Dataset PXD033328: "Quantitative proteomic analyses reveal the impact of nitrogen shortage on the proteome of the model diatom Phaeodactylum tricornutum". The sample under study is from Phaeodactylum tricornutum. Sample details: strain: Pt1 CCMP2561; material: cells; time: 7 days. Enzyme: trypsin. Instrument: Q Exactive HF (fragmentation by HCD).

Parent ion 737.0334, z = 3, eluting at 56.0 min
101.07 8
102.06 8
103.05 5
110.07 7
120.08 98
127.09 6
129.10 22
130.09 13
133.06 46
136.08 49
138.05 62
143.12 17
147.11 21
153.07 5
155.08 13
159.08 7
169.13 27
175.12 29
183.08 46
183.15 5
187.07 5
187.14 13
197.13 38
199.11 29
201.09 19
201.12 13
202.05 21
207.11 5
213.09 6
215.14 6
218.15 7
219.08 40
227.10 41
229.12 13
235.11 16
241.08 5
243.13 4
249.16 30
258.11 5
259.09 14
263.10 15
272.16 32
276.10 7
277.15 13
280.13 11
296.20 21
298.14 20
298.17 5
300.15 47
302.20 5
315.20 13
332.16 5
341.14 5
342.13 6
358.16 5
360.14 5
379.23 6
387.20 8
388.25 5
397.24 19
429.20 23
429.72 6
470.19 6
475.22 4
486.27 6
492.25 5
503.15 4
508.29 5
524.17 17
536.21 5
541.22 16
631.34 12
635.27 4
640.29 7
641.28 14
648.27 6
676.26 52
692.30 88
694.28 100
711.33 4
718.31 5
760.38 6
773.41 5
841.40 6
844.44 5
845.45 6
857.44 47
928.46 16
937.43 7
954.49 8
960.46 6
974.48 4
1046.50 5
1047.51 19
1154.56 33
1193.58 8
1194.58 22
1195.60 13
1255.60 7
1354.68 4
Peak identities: 857.44 (y9), 300.15 (b3), 183.08 (b2-H2O), 1154.56 (y12), 272.16 (a3), 429.20 (b4), 129.10 (y1-H2O), 147.11 (y1), 296.20 (internal PVV), 298.14 (internal PEA), 201.09 (b2), 397.24 (internal TPVV), 541.22 (internal PEGGEA), 928.46 (y10), 641.28 (b6-H2O), 201.12 (y2-NH3), 130.09 (y1-NH3), 631.34 (y7), 280.13 (internal PEA-H2O), 102.06 (a1), 954.49 (b9), 1255.60 (y13), 218.15 (y2), 470.19 (internal PEGGE), 760.38 (y8), 342.13 (internal EET-H2O), 298.17 (internal TPV), 360.14 (internal EET), 388.25 (y4), 341.14 (internal PEGG), 1354.68 (y14)
Candidates, best first: {"[+42.0106]-SAVEETPVVTPEAPEGGEAVAK": "very high"}
Modifications: acetylation on the N-terminus
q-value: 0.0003
Source protein: Uncharacterized protein (PTTT1_LOCUS19832, A0A8J9X2Y2)
Position in protein: 2-23
Species: Phaeodactylum tricornutum